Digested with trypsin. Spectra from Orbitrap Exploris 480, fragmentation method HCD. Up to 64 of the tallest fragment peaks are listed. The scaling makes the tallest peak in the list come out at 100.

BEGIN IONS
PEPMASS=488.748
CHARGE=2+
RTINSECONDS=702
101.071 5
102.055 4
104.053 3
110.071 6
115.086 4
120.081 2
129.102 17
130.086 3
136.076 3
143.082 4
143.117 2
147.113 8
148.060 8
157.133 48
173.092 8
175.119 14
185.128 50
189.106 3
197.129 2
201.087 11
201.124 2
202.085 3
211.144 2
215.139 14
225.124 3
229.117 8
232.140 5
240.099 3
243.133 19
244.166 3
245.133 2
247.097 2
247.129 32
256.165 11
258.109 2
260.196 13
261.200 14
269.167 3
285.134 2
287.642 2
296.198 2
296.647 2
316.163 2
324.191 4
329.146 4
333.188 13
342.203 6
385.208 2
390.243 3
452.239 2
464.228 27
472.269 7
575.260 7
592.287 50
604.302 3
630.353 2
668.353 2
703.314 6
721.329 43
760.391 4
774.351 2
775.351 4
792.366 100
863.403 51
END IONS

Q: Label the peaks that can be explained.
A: 101.071 is imm Q; 102.055 is imm E; 104.053 is imm M; 115.086 is AA-CO internal; 143.082 is AA internal; 157.133 is a2; 173.092 is AE-CO internal; 185.128 is b2; 201.087 is AE internal; 232.140 is y2; 240.099 is EQ-H2O internal; 256.165 is b3; 258.109 is EQ internal; 287.642 is y5-H2O++; 296.647 is y5++; 316.163 is y3-NH3; 329.146 is AEQ internal; 333.188 is y3; 385.208 is b4; 464.228 is y4; 575.260 is y5-NH3; 592.287 is y5; 703.314 is y6-H2O; 721.329 is y6; 774.351 is y7-H2O; 792.366 is y7; 863.403 is y8

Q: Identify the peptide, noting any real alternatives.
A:
- LAAEQMTRG (99%)

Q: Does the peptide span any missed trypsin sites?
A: The chain stayed uncut after R8, which makes 1.